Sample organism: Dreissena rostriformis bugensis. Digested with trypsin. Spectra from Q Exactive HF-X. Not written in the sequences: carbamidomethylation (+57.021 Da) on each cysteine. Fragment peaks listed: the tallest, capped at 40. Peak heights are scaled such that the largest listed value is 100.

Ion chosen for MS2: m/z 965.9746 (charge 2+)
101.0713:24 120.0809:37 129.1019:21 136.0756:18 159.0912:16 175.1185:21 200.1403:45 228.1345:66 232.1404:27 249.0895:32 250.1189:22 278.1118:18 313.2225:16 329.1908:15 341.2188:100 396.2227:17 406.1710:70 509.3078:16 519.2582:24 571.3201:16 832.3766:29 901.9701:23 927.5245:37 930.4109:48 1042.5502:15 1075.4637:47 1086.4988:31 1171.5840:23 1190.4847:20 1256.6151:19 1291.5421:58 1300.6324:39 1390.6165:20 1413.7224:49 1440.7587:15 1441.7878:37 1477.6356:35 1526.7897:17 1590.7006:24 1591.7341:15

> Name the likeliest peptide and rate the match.
  NLLLSVTDGADELDENGR [0.99]

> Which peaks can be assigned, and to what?
175.12 y1, 232.14 y2, 832.38 y7, 1075.46 y10, 1190.48 y11, 1291.54 y12, 1390.62 y13, 1477.64 y14, 1590.70 y15, 228.13 b2, 341.22 b3, 200.14 a2, 313.22 a3
Further peaks fit a co-eluting peptide: NYQILEEDGSLVEIGPR/2 at m/z 966.48, with 278.11 b2, 329.19 y3, 406.17 b3, 519.26 b4, 571.32 y5, 927.52 y9, 1042.55 y10, 1300.63 y12, 1413.72 y13